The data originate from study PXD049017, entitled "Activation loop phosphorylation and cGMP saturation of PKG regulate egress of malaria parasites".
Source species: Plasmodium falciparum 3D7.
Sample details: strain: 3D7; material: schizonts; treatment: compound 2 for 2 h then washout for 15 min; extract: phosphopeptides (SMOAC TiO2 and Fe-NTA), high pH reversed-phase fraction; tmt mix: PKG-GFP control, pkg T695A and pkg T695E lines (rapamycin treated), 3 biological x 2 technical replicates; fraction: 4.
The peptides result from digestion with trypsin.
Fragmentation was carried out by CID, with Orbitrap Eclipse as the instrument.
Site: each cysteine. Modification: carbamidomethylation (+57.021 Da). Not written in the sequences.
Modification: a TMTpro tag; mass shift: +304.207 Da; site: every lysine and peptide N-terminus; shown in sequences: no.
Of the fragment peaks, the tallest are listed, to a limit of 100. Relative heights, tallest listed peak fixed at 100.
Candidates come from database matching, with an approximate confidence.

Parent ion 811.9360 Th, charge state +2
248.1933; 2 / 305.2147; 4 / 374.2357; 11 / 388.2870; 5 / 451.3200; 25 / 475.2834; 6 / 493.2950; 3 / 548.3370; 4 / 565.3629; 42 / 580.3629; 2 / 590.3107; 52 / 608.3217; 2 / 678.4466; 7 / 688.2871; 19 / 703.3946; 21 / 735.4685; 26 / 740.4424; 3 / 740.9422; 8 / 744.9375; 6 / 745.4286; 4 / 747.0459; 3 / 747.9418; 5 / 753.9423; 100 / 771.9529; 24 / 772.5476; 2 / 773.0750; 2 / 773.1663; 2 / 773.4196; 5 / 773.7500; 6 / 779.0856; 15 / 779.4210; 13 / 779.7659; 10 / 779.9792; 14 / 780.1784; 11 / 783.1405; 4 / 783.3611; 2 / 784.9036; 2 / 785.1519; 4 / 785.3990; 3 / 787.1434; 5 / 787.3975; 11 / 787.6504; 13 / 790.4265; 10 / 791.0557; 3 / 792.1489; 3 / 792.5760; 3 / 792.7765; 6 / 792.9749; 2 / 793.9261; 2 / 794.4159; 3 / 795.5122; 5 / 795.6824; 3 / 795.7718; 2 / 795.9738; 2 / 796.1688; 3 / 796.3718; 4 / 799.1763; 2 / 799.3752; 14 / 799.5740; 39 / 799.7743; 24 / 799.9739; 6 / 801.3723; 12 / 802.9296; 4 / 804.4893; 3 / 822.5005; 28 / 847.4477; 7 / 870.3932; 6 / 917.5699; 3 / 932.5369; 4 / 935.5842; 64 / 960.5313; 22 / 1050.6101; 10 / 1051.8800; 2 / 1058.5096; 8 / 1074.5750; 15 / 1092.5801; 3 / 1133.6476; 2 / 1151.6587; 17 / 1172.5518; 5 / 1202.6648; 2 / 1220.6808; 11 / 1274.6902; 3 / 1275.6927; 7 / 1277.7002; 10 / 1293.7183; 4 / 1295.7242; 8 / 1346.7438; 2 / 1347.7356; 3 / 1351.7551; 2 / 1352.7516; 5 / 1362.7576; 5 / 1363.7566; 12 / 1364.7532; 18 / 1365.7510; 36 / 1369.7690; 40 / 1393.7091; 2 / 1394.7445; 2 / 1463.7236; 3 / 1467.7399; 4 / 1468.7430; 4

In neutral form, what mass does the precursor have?
1621.857 Da = 2 × (m/z − 1.00728).

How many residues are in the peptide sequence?
The peptide has 9 residues.

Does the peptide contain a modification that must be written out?
Yes, report phosphorylation on S1.

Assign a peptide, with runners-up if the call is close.
S(ph)TDISGINK
Estimated confidence: 98%

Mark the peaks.
intact tag at 305.2147 | y1 at 451.3200 | b2-H3PO4 at 475.2834 | y2-NH3 at 548.3370 | y2 at 565.3629 | b3-H3PO4 at 590.3107 | y3 at 678.4466 | b3 at 688.2871 | b4-H3PO4 at 703.3946 | y4 at 735.4685 | b4-H2O at 783.3611 | b5-H3PO4 at 790.4265 | b4 at 801.3723 | precursor-H2O++ at 802.9296 | y5-H2O at 804.4893 | y5 at 822.5005 | b6-H3PO4 at 847.4477 | b5-H2O at 870.3932 | y6-H2O at 917.5699 | y6 at 935.5842 | b7-H3PO4 at 960.5313 | y7 at 1050.6101 | b7 at 1058.5096 | b8-H3PO4 at 1074.5750 | y8-H2O at 1133.6476 | y8 at 1151.6587 | b8 at 1172.5518

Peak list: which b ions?
b3, b4, b7 and b8.

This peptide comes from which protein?
U4/U6.U5 small nuclear ribonucleoprotein, putative (PF3D7_0818000, C0H4V5), residues 340 to 348.